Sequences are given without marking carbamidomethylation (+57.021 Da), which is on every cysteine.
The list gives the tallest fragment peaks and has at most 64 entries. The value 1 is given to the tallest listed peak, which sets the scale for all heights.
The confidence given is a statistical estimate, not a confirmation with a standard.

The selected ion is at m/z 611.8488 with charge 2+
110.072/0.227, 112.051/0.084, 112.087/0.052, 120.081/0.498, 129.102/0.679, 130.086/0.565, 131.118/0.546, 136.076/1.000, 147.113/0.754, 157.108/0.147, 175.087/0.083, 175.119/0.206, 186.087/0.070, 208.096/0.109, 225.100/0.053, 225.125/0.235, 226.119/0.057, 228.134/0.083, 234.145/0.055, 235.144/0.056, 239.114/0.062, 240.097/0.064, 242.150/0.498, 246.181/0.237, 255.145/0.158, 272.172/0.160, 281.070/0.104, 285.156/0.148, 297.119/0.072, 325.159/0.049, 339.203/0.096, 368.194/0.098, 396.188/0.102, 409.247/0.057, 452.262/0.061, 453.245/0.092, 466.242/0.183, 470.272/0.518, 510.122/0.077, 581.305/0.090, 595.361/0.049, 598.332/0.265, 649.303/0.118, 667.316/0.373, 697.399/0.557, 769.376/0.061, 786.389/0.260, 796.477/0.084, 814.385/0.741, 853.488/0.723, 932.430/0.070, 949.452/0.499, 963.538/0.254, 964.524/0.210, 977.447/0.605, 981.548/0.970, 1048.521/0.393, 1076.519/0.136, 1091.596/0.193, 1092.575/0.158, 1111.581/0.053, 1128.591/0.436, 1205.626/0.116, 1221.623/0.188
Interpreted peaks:
mz,ion
175.12,y1
272.17,y2
470.27,y4
598.33,y5
697.40,y6
853.49,y8
981.55,y9
242.15,b2
157.11,y1-H2O
255.15,y2-NH3
452.26,y4-H2O
453.25,y4-NH3
581.31,y5-NH3
963.54,y9-H2O
964.52,y9-NH3
1091.60,y10-H2O
1092.58,y10-NH3
225.13,b2-NH3
285.16,int(QGV)
112.09,imm(R-NH3)
Sequence: LQQGVVQPTPR
ID confidence: very high, 99%
Chemical formula: C53H91N17O16 | Precursor error: +0.1 ppm | Intensity explained: 36% | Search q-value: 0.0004 | Residues whose order the peaks leave open: L1-Q2, G4-V5, P8-T9

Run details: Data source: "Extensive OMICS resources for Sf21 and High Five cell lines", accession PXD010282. Species listed for the study: Spodoptera frugiperda and Trichoplusia ni. Experimental condition: strain: Sf21; material: cells; extract: tryptic peptides, high pH reversed-phase prefractionated; method: MaxQuant Andromeda peak list, HCD FTMS. Protein digestion was performed with trypsin. Fragment m/z values are singly charged equivalents where a charge could be assigned, and as recorded otherwise.